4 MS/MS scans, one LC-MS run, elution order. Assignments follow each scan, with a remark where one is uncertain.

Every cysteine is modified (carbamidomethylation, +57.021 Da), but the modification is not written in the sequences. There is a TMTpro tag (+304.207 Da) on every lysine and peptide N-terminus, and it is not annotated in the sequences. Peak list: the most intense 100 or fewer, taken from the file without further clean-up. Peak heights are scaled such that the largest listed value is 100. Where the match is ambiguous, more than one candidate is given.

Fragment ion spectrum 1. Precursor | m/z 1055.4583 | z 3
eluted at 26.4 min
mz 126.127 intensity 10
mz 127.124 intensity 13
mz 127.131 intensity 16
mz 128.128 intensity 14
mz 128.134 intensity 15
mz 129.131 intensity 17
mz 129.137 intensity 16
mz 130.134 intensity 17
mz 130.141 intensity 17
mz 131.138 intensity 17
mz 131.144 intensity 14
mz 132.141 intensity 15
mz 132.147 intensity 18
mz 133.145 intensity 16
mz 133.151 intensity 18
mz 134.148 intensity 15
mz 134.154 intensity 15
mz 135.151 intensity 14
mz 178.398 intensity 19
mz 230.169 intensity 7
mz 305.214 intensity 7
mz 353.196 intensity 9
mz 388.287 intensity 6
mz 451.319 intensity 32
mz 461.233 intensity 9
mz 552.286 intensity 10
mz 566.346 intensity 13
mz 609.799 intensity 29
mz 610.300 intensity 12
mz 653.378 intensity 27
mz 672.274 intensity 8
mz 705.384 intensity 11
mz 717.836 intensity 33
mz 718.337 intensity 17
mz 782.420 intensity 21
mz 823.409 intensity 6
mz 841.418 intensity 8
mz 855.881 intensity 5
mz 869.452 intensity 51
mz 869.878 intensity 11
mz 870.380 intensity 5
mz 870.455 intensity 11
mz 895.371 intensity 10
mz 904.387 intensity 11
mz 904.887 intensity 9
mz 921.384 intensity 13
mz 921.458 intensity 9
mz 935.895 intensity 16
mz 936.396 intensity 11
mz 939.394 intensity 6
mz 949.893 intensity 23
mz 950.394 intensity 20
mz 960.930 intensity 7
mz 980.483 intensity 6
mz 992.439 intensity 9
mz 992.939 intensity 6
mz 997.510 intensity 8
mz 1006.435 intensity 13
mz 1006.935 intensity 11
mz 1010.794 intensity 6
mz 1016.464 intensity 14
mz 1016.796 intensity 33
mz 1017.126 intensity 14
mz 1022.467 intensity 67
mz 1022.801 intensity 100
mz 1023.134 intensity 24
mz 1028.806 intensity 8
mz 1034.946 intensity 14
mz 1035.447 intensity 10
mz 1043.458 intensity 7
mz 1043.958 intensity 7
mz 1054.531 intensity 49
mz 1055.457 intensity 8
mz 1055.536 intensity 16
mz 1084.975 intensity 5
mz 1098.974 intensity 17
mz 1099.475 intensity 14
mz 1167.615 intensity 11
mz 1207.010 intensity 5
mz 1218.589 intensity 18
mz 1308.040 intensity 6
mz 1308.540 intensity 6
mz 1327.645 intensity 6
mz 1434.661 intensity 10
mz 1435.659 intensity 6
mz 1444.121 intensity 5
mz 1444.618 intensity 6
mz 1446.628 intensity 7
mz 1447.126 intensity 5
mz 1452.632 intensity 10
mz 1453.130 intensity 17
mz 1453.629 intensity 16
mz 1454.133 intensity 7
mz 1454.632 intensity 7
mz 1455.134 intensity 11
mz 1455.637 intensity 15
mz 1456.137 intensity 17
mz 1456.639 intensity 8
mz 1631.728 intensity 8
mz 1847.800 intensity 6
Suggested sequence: ERDSELS[+79.9663]DTDSGCCLGQSESDK with an M+1 precursor (0.99)
Cleavages seen: 12 of 21
Order not fixed by the main ion series: E1-D3, S4-E5, L6-D8, T9-D10, S11-C13, L15-G16
Fragment matches: 1022.801 parent-H3PO4+++ iso1, 1022.467 parent-H3PO4+++, 869.452 y5, 717.836 b10-H3PO4++, 451.319 y1, 609.799 b8-H3PO4++, 653.378 y3, 1023.134 parent-H3PO4+++ iso2, 949.893 b14-H3PO4++, 782.420 y4, 950.394 b14-H3PO4++ iso1, 132.147 reporter ion, 1218.589 b8-H3PO4, 133.151 reporter ion, 130.134 reporter ion, 129.131 reporter ion, 130.141 reporter ion, 131.138 reporter ion, 1098.974 b17-H3PO4++, 718.337 b10-H3PO4++ iso1, 133.145 reporter ion, 129.137 reporter ion, 127.131 reporter ion, 134.148 reporter ion, 132.141 reporter ion, 134.154 reporter ion, 128.134 reporter ion, 131.144 reporter ion, 135.151 reporter ion, 1099.475 b17-H3PO4++ iso1, 128.128 reporter ion, 1034.946 b16-H3PO4++, 127.124 reporter ion, 566.346 y2, 1006.435 b15-H3PO4++, 610.300 b8-H3PO4++ iso1, 1006.935 b15-H3PO4++ iso1, 705.384 b3, 1167.615 y8, 869.878 b13-H3PO4++, 870.455 y5 iso1, 1035.447 b16-H3PO4++ iso1, 126.127 reporter ion, 552.286 b7-H3PO4++, 1434.661 b10-H3PO4, 353.196 b3++, 461.233 b5++, 921.458 b5, 997.510 y6, 1631.728 y12, 305.214 whole tag, 980.483 y6-NH3, 1308.540 b21-H3PO4++ iso1, 1327.645 y9, 1435.659 b10-H3PO4 iso1, 1308.040 b21-H3PO4++, 1847.800 y14, 1207.010 b19-H3PO4++, 870.380 b13-H3PO4++ iso1

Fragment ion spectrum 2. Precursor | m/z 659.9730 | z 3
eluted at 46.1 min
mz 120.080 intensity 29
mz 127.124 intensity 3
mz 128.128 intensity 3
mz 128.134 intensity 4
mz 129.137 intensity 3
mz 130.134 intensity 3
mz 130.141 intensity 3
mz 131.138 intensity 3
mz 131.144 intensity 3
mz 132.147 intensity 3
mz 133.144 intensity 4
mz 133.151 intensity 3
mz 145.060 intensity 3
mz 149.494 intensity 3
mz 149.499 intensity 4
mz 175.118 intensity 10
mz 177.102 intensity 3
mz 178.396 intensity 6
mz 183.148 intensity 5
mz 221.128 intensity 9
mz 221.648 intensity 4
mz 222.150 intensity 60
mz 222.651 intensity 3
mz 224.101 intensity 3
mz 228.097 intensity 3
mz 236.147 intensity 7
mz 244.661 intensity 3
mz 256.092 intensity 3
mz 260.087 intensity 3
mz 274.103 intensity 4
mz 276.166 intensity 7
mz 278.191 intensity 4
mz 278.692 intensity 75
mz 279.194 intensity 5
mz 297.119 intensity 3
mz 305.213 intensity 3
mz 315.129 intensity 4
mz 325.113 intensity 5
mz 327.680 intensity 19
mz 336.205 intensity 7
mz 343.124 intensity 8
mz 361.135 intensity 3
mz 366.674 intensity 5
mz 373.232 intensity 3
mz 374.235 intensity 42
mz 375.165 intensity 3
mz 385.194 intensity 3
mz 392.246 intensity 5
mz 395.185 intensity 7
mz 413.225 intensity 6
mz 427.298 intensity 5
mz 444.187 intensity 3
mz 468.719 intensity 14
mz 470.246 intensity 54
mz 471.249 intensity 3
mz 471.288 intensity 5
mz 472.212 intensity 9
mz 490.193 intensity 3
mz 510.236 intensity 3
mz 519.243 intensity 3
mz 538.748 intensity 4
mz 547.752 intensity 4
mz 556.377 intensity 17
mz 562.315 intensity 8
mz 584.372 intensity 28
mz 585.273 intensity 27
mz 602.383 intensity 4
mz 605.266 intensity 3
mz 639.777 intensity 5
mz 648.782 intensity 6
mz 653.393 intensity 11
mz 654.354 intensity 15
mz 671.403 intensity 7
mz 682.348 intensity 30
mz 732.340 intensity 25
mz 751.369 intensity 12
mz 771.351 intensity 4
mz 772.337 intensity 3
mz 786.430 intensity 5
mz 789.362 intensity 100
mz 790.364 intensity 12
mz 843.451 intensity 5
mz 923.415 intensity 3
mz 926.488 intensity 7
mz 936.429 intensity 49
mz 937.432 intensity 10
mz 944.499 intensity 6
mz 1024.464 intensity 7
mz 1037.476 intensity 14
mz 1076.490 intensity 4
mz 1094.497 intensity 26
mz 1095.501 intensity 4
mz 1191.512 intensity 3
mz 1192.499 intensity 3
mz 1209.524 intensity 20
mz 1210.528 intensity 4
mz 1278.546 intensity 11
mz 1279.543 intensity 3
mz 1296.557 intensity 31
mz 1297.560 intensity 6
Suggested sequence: S[+79.9663]PISN[+0.9840]GTFGFDGHTR (0.90)
Cleavages seen: 13 of 14
Order not fixed by the main ion series: P2-I3
Fragment matches: 789.362 y7, 470.246 y4, 936.429 y8, 1296.557 y12, 682.348 b3, 120.080 imm(F), 584.372 b3-H3PO4, 585.273 y5, 1094.497 y10, 732.340 y6, 1209.524 y11, 654.354 a3, 1037.476 y9, 468.719 y8++, 751.369 b4-H2O, 790.364 y7 iso1, 1278.546 y12-H2O, 175.118 y1, 937.432 y8 iso1, 472.212 b1, 395.185 y7++, 1024.464 b7-H2O, 276.166 y2, 671.403 b4-H3PO4, 1297.560 y12 iso1, 648.782 y12++, 413.225 y3, 944.499 b7-H3PO4, 471.288 b2-H3PO4, 366.674 y6++, 843.451 b6-H3PO4, 639.777 y12-H2O++, 786.430 b5-H3PO4, 538.748 y10-H2O++, 1076.490 y10-H2O, 274.103 internal N[+0.9840]GT, 1210.528 y11 iso1, 133.144 reporter ion, 128.134 reporter ion, 771.351 y7-H2O, 1095.501 y10 iso1, 547.752 y10++, 132.147 reporter ion, 471.249 y4 iso1, 605.266 y11++, 1191.512 y11-H2O, 131.138 reporter ion, 130.141 reporter ion, 133.151 reporter ion, 1279.543 y12-H2O iso1, 131.144 reporter ion, 519.243 y9++, 256.092 internal N[+0.9840]GT-H2O, 260.087 internal SN[+0.9840]G, 128.128 reporter ion, 129.137 reporter ion, 1192.499 y11-NH3, 361.135 internal SN[+0.9840]GT, 305.213 whole tag, 130.134 reporter ion, 510.236 y9-H2O++, 127.124 reporter ion, 772.337 y7-NH3, 923.415 b6-H2O

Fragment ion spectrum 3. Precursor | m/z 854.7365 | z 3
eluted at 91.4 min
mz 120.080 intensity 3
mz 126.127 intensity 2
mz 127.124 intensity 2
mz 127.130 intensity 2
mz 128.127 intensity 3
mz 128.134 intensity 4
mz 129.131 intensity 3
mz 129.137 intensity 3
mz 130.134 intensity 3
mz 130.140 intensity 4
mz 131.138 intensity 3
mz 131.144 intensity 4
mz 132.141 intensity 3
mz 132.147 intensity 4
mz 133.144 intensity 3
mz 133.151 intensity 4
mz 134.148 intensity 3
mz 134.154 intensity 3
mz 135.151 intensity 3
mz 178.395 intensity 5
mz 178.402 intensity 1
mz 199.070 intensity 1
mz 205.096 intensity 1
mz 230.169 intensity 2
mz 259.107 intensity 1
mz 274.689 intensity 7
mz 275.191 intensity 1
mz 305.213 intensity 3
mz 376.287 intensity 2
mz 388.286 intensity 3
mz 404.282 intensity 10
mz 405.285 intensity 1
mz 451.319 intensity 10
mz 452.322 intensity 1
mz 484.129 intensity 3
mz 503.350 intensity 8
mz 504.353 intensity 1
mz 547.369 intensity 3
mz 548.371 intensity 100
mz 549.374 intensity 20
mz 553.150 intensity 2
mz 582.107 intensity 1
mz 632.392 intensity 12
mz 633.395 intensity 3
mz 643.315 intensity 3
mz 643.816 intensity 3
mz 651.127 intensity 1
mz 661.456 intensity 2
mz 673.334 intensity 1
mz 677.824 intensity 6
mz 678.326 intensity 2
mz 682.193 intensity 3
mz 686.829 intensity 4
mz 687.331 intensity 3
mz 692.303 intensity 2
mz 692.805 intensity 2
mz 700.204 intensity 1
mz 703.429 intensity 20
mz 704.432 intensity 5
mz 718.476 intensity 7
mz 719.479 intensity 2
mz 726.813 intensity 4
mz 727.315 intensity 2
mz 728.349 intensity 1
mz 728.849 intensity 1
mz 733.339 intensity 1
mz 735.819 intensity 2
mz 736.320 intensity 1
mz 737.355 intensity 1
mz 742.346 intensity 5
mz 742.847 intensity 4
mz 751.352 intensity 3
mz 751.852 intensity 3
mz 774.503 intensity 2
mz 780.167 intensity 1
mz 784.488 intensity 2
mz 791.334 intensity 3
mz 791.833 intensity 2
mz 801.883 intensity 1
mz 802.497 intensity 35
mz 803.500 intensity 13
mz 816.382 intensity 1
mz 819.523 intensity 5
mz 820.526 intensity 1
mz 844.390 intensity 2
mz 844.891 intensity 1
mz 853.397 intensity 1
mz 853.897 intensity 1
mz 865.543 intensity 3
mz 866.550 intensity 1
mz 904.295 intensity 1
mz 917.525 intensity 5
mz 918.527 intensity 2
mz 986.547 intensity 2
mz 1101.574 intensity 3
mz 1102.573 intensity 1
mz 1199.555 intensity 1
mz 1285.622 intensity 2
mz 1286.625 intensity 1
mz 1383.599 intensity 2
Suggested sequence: VVEAVN[+0.9840]S[+79.9663]DSDS[+79.9663]EFGIPK (0.90)
Cleavages seen: 12 of 16
Order not fixed by the main ion series: S7-D8, S9-E12
Fragment matches: 548.371 y2, 802.497 b5, 703.429 b4, 549.374 y2 iso1, 803.500 b5 iso1, 632.392 b3, 451.319 y1, 404.282 b1, 503.350 b2, 718.476 y4, 274.689 y2++, 704.432 b4 iso1, 917.525 b6, 132.147 reporter ion, 131.144 reporter ion, 130.140 reporter ion, 128.134 reporter ion, 133.151 reporter ion, 129.131 reporter ion, 134.148 reporter ion, 865.543 y5, 132.141 reporter ion, 305.213 whole tag, 633.395 b3 iso1, 133.144 reporter ion, 129.137 reporter ion, 134.154 reporter ion, 120.080 imm(F), 130.134 reporter ion, 1101.574 b8-H3PO4, 135.151 reporter ion, 131.138 reporter ion, 128.127 reporter ion, 127.130 reporter ion, 126.127 reporter ion, 127.124 reporter ion, 719.479 y4 iso1, 376.287 a1, 661.456 y3, 986.547 b7-H3PO4, 918.527 b6 iso1, 774.503 a5, 1383.599 b10-H2O, 784.488 b5-H2O, 275.191 y2++ iso1, 866.550 y5 iso1, 452.322 y1 iso1, 205.096 internal FG, 504.353 b2 iso1, 1199.555 b8, 405.285 b1 iso1, 1102.573 b8-H3PO4 iso1

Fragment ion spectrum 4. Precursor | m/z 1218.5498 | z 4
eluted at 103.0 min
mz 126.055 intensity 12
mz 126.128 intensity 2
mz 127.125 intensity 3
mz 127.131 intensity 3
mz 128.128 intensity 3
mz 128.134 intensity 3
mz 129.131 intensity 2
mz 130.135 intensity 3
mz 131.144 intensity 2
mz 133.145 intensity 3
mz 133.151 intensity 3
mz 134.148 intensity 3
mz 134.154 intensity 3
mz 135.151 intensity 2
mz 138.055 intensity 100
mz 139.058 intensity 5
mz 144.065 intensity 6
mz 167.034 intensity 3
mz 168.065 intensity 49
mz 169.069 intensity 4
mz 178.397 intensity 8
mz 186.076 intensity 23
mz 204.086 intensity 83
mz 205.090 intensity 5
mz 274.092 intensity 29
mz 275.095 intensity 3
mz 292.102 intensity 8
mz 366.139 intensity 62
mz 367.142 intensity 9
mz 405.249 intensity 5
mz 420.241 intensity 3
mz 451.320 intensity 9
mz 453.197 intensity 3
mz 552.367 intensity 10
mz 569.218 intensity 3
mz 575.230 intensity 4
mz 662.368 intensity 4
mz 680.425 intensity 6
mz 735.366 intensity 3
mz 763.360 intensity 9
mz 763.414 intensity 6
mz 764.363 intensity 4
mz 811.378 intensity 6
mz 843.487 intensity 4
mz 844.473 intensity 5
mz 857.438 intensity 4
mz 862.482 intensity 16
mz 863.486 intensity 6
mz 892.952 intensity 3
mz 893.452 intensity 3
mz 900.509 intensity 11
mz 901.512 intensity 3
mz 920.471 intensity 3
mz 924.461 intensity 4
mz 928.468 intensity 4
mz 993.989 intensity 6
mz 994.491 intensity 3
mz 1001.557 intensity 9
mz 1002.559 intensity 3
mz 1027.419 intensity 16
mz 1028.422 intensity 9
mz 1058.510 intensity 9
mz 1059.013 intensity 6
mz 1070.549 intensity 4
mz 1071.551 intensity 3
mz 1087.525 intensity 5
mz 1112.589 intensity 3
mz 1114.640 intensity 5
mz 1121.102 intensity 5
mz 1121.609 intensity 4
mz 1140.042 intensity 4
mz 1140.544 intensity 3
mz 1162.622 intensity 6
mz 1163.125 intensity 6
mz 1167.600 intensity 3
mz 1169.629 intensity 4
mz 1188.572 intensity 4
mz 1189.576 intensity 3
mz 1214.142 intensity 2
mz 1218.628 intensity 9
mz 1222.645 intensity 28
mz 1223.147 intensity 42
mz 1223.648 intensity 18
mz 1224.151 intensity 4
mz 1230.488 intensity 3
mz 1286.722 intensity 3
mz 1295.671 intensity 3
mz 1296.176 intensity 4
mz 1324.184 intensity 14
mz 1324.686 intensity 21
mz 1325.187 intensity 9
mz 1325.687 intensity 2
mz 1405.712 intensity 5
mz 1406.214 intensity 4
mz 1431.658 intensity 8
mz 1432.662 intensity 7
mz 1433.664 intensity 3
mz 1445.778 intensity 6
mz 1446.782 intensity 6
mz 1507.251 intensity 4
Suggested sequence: KGELM[+15.9949]ENDQDAMEYS[+79.9663]S[+79.9663]EEEEVDLQ[+0.9840]TALTGYQTK (0.45); KGELM[+15.9949]ENDQDAMEYS[+79.9663]S[+79.9663]EEEEVDLQTALTGYQTK with an M+1 precursor (0.35); none of these (0.20)
Deamidation and a 13C precursor both add about 1 Da.
Fragment matches, taking the likeliest candidate: 900.509 y5, 552.367 y2, 1058.510 b13++, 1001.557 y6, 451.320 y1, 680.425 y3, 1059.013 b13++ iso1, 993.989 b12++, 1114.640 y7, 843.487 y4, 928.468 b11++, 1140.042 b14++, 130.135 reporter ion, 901.512 y5 iso1, 133.145 reporter ion, 994.491 b12++ iso1, 1140.544 b14++ iso1, 134.154 reporter ion, 1002.559 y6 iso1, 1286.722 y9, 133.151 reporter ion, 127.125 reporter ion, 134.148 reporter ion, 128.128 reporter ion, 127.131 reporter ion, 893.452 b10++ iso1, 892.952 b10++, 128.134 reporter ion, 129.131 reporter ion, 135.151 reporter ion, 126.128 reporter ion, 131.144 reporter ion

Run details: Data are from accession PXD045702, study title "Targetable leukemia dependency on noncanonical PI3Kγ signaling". The material is from Homo sapiens. Urea lysis, reduction/alkylation, LysC/trypsin digestion, TMTpro-18plex labelling, Fe-NTA phosphopeptide enrichment (mini-phos), StageTip desalting; nanoLC on Accucore C18 column, Orbitrap Fusion Lumos with FAIMSpro, high-resolution MS2. Sample conditions: extract: phosphopeptide enrichment (Fe-NTA). The proteins had been digested by trypsin. Instrument used: Orbitrap Fusion Lumos. Fragmentation used: HCD.